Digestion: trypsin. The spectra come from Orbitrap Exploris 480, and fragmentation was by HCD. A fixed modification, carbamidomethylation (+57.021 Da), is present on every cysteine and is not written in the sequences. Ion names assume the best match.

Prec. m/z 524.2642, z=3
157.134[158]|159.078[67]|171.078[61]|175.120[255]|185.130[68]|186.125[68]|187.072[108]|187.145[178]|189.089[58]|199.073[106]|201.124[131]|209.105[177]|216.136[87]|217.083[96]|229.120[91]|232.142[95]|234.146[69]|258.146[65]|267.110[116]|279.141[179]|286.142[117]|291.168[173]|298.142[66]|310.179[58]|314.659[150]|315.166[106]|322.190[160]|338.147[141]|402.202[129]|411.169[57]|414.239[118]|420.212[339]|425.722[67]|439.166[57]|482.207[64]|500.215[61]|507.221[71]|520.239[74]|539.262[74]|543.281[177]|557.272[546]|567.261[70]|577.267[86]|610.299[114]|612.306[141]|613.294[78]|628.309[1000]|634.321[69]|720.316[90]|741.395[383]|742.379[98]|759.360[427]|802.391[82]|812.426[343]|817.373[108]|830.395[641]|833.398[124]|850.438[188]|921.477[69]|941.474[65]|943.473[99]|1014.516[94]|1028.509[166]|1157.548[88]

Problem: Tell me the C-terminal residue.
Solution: K, lysine.

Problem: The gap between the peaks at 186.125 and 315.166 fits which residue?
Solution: They sit 129.041 apart, and that matches glutamate (E) (residue mass 129.043).

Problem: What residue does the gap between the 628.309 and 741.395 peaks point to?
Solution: Peak-to-peak difference 113.086; matches leucine or isoleucine (L/I), residue mass 113.084.

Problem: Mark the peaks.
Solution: 628.309 y6, 830.395 b8, 557.272 y5, 759.360 b7, 741.395 y7, 812.426 y8, 420.212 y4, 279.141 y5^2+, 209.105 int AH, 543.281 b5, 291.168 y3, 1028.509 y10, 322.190 int IAH, 157.134 int AI-CO, 314.659 y6^2+, 612.306 b6-H2O, 338.147 int AHE, 201.124 int EV-CO, 402.202 y4-H2O, 414.239 b4, 286.142 int GEV, 267.110 int HE, 610.299 y6-H2O, 187.072 int GE, 199.073 int ES-H2O, 315.166 b3, 943.473 b9, 217.083 int ES, 1014.516 b10, 229.120 int EV, 1157.548 y11, 216.136 y2-H2O, 539.262 y5-H2O, 234.146 y2, 185.130 int AI, 186.125 b2, 159.078 int GE-CO, 298.142 b3-NH3, 941.474 y9, 189.089 int ES-CO

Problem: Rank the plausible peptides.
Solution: KGEVESEAIAHEGSK - secure, 99%

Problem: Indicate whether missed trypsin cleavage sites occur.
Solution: The missed-cleavage count is 1, with no cut after K1.

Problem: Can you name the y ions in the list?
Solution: y2, y3, y4, y5, y6, y7, y8, y9, y10 and y11.

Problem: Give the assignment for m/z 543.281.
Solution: At m/z 543.281: b5, corresponding to the first 5 residues (KGEVE), charge 1+.